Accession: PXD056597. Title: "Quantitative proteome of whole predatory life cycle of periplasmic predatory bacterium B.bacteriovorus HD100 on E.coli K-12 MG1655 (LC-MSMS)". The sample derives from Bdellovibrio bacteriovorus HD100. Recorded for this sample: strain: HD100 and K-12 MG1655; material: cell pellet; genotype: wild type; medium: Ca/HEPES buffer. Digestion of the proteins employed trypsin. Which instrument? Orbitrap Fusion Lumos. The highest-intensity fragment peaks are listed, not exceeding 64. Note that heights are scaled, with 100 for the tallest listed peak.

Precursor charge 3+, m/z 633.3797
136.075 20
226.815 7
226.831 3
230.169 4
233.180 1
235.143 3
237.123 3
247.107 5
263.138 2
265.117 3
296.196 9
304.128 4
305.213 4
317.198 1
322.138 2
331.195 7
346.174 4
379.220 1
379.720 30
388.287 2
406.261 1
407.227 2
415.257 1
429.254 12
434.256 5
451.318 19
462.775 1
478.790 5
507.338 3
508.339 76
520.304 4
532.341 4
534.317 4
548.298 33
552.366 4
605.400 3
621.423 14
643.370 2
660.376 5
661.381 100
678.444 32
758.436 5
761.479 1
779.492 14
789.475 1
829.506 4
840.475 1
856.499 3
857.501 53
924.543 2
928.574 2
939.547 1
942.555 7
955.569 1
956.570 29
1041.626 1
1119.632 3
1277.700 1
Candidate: [TMTpro]-ENIPVVYTGIGK[TMTpro]
How sure: firm
Alternatives: n/a
Monoisotopic mass: 1897.1170 Da; Precursor mass error: +0.1 ppm; Intensity explained: 81%; Bond coverage: 11 of 11; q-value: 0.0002; Source protein: Putative MTA/SAH nucleosidase (Bd0846, Q6MPK6); Position in protein: 18-29; Taxon: Bdellovibrio bacteriovorus
Peak labels:
136.075 20 imm. Y
226.815 7 unassigned
226.831 3 unassigned
230.169 4 unassigned
233.180 1 unassigned
235.143 3 int VY-CO
237.123 3 int YT-CO
247.107 5 int YT-H2O
263.138 2 int VY
265.117 3 int YT
296.196 9 int PVV
304.128 4 int YTG-H2O
305.213 4 cleaved tag
317.198 1 unassigned
322.138 2 int YTG
331.195 7 unassigned
346.174 4 unassigned
379.220 1 unassigned
379.720 30 unassigned
388.287 2 unassigned
406.261 1 a_1+
407.227 2 unassigned
415.257 1 unassigned
429.254 12 unassigned
434.256 5 b_1+
451.318 19 y_1+
462.775 1 y_6-H2O++
478.790 5 unassigned
507.338 3 unassigned
508.339 76 y_2+
520.304 4 a_2+
532.341 4 unassigned
534.317 4 unassigned
548.298 33 b_2+
552.366 4 unassigned
605.400 3 unassigned
621.423 14 y_3+
643.370 2 b_3-H2O+
660.376 5 unassigned
661.381 100 b_3+
678.444 32 y_4+
758.436 5 b_4+
761.479 1 y_5-H2O+
779.492 14 y_5+
789.475 1 unassigned
829.506 4 a_5+
840.475 1 b_5-NH3+
856.499 3 unassigned
857.501 53 b_5+
924.543 2 y_6-H2O+
928.574 2 a_6+
939.547 1 b_6-NH3+
942.555 7 y_6+
955.569 1 unassigned
956.570 29 b_6+
1041.626 1 y_7+
1119.632 3 b_7+
1277.700 1 b_9+